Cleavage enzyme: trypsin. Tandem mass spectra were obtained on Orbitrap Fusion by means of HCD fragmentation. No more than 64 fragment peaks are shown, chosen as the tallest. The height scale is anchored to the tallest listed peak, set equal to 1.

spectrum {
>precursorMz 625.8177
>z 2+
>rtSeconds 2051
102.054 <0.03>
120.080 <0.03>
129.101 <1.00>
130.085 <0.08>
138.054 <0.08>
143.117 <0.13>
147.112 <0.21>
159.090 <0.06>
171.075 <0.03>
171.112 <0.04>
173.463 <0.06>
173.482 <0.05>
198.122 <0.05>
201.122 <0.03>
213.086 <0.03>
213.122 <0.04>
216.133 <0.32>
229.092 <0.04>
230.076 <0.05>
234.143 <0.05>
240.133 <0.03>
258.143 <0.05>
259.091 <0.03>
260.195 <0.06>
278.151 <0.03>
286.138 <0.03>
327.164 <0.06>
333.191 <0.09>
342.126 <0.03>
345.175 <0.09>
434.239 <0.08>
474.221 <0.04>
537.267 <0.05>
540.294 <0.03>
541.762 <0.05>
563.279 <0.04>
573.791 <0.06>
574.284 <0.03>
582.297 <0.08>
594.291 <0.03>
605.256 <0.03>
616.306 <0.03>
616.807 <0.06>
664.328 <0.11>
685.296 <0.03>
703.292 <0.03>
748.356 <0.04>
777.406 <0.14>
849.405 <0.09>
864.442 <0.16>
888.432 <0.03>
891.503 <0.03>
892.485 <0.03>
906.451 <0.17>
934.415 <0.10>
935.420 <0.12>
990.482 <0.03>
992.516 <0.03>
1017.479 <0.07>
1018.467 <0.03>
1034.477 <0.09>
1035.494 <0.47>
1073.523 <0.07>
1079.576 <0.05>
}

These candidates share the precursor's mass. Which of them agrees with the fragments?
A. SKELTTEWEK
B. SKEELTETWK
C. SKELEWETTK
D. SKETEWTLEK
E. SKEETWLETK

The answer is B, SKEELTETWK.

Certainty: very high
Labelled peaks:
ion	m/z
immonium E	102.054
y1-H2O	129.101
y1-NH3	130.085
y1	147.112
immonium W	159.090
b2-H2O	198.122
b2	216.133
int KE-H2O	240.133
int KE	258.143
int EE	259.091
b3-H2O	327.164
y2	333.191
b3	345.175
y3	434.239
b4	474.221
y4	563.279
y9++	582.297
p-H2O++	616.807
y5	664.328
y6	777.406
y7	906.451
y8-H2O	1017.479
y8-NH3	1018.467
y8	1035.494